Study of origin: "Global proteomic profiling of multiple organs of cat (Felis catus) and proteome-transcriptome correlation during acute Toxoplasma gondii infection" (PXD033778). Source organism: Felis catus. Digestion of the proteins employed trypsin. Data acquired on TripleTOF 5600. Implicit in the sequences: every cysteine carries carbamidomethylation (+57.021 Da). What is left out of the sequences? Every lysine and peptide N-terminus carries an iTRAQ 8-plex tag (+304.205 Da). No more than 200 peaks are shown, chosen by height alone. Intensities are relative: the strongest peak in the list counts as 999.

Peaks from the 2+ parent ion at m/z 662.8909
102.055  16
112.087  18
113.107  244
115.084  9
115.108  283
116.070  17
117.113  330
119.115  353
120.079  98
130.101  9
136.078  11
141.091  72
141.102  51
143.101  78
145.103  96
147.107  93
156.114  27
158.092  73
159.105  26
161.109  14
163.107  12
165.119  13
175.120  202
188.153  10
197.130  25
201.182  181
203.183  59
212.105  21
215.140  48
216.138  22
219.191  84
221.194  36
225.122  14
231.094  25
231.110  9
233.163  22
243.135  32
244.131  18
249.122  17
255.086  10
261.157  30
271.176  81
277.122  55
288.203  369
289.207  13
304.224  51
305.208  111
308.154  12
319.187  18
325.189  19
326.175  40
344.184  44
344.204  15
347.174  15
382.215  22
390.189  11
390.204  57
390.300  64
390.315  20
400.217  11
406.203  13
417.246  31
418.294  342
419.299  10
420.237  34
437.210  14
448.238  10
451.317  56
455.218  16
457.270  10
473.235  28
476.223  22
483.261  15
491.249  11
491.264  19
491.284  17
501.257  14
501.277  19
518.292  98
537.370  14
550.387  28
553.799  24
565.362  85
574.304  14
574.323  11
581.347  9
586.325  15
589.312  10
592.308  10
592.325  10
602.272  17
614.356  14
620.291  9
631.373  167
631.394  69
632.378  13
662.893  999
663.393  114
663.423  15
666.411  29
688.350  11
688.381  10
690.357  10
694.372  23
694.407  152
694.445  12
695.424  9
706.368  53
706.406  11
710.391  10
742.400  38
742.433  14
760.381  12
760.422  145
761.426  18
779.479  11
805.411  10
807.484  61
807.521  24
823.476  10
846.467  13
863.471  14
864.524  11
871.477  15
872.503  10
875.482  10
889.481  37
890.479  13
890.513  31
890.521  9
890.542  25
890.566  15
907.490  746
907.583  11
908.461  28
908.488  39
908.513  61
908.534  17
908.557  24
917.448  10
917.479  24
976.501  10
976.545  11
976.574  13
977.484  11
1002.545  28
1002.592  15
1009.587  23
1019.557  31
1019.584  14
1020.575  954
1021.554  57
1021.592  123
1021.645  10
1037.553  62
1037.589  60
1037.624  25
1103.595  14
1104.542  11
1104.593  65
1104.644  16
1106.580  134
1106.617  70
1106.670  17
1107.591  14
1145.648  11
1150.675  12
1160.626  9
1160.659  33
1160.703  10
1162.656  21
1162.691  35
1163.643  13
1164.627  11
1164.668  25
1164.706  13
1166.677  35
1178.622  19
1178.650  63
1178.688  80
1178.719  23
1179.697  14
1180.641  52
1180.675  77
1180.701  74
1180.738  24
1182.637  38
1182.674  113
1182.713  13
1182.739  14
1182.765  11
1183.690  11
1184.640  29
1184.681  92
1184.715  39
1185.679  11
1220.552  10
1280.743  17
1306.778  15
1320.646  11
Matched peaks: 175.120 -> y1; 288.203 -> y2; 417.246 -> y3; 518.292 -> y4; 631.373 -> y5; 760.422 -> y6; 907.490 -> y7; 418.294 -> b1; 565.362 -> b2; 694.407 -> b3; 807.484 -> b4; 908.534 -> b5; 1037.589 -> b6; 1150.675 -> b7; 158.092 -> y1-NH3; 271.176 -> y2-NH3; 400.217 -> y3-NH3; 501.257 -> y4-NH3; 614.356 -> y5-NH3; 742.400 -> y6-H2O; 889.481 -> y7-H2O; 890.542 -> b5-H2O; 1019.557 -> b6-H2O; 390.300 -> a1; 537.370 -> a2; 666.411 -> a3; 1009.587 -> a6; 662.893 -> parent^2+; 344.184 -> internal-ELT; 390.204 -> internal-FEL; 491.249 -> internal-FELT; 102.055 -> immonium E; 112.087 -> immonium R-NH3; 113.107 -> reporter; 115.108 -> reporter; 117.113 -> reporter; 119.115 -> reporter; 289.207 -> y2 iso1; 419.299 -> b1 iso1; 632.378 -> y5 iso1; 663.393 -> parent^2+ iso1; 761.426 -> y6 iso1; 890.479 -> y7-H2O iso1; 908.488 -> y7 iso1
Best match: IFELTELR
Probability correct: 0.99
Modifications: only the fixed ones | Theoretical neutral mass: 1323.7705 Da | Mass error: -2.5 ppm | Bonds covered: 7 of 7 | Species: Felis catus | Neutral mass: 1323.767 Da | Order taken from the database: none